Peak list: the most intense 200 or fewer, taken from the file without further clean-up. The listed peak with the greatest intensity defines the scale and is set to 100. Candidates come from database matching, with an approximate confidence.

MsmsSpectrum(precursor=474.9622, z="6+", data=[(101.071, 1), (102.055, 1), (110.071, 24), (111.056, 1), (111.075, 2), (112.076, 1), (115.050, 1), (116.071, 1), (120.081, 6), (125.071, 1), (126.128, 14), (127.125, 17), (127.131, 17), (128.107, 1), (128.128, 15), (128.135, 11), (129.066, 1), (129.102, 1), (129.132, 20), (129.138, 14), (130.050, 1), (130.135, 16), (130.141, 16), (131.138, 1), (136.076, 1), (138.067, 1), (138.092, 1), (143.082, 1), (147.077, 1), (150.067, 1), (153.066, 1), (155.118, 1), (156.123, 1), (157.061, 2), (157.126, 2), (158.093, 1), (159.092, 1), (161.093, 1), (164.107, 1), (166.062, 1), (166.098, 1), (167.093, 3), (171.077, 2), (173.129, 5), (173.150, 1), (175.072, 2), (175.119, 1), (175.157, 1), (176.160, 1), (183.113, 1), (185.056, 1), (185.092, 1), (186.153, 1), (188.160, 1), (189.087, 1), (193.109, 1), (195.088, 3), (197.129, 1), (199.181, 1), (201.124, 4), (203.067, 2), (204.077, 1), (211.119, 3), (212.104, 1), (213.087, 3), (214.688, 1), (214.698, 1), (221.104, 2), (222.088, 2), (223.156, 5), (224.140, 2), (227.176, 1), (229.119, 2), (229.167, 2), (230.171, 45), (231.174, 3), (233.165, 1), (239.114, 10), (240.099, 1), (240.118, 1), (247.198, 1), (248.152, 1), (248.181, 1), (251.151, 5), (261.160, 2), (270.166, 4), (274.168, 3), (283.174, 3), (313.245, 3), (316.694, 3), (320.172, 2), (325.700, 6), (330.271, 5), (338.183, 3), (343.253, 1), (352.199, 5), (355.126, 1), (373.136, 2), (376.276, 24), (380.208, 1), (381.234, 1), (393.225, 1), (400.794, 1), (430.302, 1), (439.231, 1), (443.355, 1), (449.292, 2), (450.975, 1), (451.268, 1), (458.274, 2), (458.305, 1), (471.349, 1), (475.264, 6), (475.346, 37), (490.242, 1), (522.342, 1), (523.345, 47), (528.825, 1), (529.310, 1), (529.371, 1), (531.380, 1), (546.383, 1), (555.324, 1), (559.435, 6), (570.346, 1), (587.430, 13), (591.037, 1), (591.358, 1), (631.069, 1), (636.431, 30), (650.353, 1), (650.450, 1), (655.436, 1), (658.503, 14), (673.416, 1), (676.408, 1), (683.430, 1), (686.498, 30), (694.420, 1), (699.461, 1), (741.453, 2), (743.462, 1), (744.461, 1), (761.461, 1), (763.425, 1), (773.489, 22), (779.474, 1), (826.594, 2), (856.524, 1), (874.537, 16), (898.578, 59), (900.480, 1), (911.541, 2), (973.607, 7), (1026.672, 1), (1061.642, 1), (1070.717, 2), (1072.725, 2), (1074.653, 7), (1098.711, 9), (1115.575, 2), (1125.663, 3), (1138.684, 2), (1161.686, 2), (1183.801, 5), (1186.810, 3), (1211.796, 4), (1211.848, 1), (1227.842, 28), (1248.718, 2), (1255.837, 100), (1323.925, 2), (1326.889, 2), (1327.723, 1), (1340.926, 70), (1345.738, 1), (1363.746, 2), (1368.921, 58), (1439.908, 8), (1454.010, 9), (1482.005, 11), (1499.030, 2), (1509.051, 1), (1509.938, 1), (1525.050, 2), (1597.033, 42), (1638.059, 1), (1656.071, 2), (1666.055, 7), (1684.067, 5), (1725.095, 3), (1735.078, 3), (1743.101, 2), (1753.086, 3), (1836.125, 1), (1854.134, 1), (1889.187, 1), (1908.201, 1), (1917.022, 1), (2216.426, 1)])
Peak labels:
y1	376.276
y2	523.345
y3	636.431
y4	773.489
y5	874.537
y6	973.607
y7	1074.653
y8	1161.686
y9	1248.718
y10	1363.746
b1	587.430
b2	686.498
b4	898.578
b5	1255.837
b6	1368.921
b7	1482.005
b8	1597.033
b9	1684.067
b10³⁺	591.037
y5-H2O	856.524
y7-H2O²⁺	528.825
y10-H2O	1345.738
b9-H2O	1666.055
b10-H2O	1753.086
b11-H2O	1854.134
a1	559.435
a2	658.503
a5	1227.842
a6	1340.926
a7	1454.010
a9	1656.071
int(SS-CO)	147.077
int(SS-H2O)	157.061
int(ST-CO)	161.093
int(ST-H2O)	171.077
int(TV-CO)	173.129
int(SS)	175.072
int(TV-H2O)	183.113
int(DS-H2O)	185.056
int(PD-CO)	185.092
int(ST)	189.087
int(VP)	197.129
int(LL-CO)	199.181
int(TV)	201.124
int(DS)	203.067
int(TH-CO)	211.119
int(PD)	213.087
int(TH-H2O)	221.104
int(HL-CO)	223.156
int(LL)	227.176
int(LD)	229.119
int(LF-CO)	233.165
int(TH)	239.114
int(HL)	251.151
int(LF)	261.160
int(VTH-H2O)	320.172
int(VTH)	338.183
int(THL)	352.199
int(TVTH)	439.231
int(K[TMT6plex]L-CO)	443.355
int(VTHL)	451.268
int(K[TMT6plex]L)	471.349
int(PDK[TMT6plex])	570.346
int(PDK[TMT6plex]L)	683.430
int(DK[TMT6plex]LL)	699.461
int(PDK[TMT6plex]LLD)	911.541
immonium H	110.071
immonium F	120.081
whole tag	230.171
tag reporter	126.128
tag reporter	127.125
tag reporter	127.131
tag reporter	128.128
tag reporter	128.135
tag reporter	129.132
tag reporter	129.138
tag reporter	130.135
tag reporter	130.141
tag reporter	131.138
immonium H+i	111.075
whole tag+i	231.174
int(TH)+i	240.118
Possible peptides:
1. [TMT6plex]-K[TMT6plex]VPDK[TMT6plex]LLDSSTVTHLFK[TMT6plex] - firm
Monoisotopic mass: 2843.7296 Da | Backbone bonds with an ion: 15 of 16 | Organism: Homo sapiens

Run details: Sampled organism(s): Homo sapiens. Experimental condition: strain: iPSC line with NKX2-1 GFP and SFTPC tdTomato reporters; material: iPSC-derived alveolar epithelial type 2 cells; genotype: doxycycline-inducible KRAS G12D in AAVS1; extract: whole proteome; tmt mix: doxycycline vs vehicle. Enzyme: trypsin. The peptides were measured on Q Exactive HF-X. The software merged each recognised isotope cluster into one peak at charge 1.